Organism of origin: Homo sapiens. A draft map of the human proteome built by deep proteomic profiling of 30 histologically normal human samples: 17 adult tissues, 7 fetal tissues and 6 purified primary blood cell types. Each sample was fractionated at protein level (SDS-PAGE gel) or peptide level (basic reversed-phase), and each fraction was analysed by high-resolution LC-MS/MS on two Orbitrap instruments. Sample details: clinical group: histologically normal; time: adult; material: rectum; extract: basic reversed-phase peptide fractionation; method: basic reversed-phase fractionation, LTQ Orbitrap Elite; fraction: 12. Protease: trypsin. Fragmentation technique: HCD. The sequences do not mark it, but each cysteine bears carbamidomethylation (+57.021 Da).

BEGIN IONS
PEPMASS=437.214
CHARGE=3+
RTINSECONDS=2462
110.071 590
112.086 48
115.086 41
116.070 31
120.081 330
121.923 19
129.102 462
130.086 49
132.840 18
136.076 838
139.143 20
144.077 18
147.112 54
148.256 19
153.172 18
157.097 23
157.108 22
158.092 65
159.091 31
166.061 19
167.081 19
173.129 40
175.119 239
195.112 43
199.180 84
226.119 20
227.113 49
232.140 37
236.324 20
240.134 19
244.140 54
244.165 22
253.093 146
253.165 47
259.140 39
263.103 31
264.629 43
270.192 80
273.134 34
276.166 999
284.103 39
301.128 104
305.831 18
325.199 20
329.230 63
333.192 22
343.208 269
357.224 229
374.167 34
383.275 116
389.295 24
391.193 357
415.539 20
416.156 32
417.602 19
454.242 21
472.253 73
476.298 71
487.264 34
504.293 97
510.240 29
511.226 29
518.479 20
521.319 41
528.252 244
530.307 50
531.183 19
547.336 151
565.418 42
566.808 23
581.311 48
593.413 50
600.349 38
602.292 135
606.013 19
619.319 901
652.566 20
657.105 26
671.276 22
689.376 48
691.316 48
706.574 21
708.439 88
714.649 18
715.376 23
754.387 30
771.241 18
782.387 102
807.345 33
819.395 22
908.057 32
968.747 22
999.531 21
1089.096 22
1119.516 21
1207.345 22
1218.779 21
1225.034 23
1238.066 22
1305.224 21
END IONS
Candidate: RSLFN[Deamidated]YHDTR (0.40)
Precursor neutral mass: 1308.620 Da
Interpreted peaks: 276.166 is y2 | 619.319 is b5 | 136.076 is imm Y | 110.071 is imm H | 391.193 is y3 | 120.081 is imm F | 528.252 is y4 | 175.119 is y1 | 357.224 is b3 | 253.093 is int HD | 602.292 is b5-NH3 | 301.128 is int YH | 782.387 is b6 | 504.293 is b4 | 476.298 is a4 | 158.092 is y1-NH3 | 329.230 is a3 | 244.140 is b2 | 227.113 is b2-NH3 | 112.086 is imm R-NH3 | 691.316 is y5 | 264.629 is y4^2 | 259.140 is y2-NH3 | 374.167 is y3-NH3 | 273.134 is int YH-CO | 487.264 is b4-NH3 | 416.156 is int N[Deamidated]YH | 263.103 is int FN[Deamidated] | 754.387 is a6 | 511.226 is y4-NH3 | 510.240 is y4-H2O | 157.108 is y1-H2O | 531.183 is int N[Deamidated]YHD